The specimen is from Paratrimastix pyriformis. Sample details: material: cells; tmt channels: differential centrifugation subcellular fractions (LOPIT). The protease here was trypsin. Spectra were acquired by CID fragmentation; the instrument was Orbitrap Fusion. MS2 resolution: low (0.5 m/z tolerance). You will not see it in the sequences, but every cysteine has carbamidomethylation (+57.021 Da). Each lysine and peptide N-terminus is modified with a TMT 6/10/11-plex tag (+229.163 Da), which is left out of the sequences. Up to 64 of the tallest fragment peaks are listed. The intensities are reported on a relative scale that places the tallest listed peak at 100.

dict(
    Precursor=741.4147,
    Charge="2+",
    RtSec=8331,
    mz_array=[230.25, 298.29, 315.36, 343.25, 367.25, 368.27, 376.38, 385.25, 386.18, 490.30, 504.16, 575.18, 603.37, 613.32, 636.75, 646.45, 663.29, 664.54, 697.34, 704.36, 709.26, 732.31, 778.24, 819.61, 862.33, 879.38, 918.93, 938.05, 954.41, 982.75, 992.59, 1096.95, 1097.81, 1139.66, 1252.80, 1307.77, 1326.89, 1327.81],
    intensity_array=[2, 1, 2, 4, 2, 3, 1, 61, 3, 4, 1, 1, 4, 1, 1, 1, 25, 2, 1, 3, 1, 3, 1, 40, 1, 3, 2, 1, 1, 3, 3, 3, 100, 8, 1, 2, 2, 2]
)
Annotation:
ion	m/z
y3 +PLR	385.25
y5 +YD	663.29
y7 +TD	879.38
y8 +L	992.59
y9 +F	1139.66
b1 +L	343.25
b2 +F	490.30
b3 +L	603.37
b4 +T	704.36
b5 +D	819.61
b6 +Y	982.75
b7 +D	1097.81
y3-H2O	367.25
y3-NH3	368.27
parent-H2O++	732.31
y3 isotope	386.18
Candidate: LFLTDYDPLR
Match confidence: confident, 99%
Intensity explained: 89%
Bond coverage: 7 of 9
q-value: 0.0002
From protein: Nitric oxide reductase (PAPYR_1392, A0ABQ8USU3)
Location: 144-153
Measured neutral mass: 1480.815 Da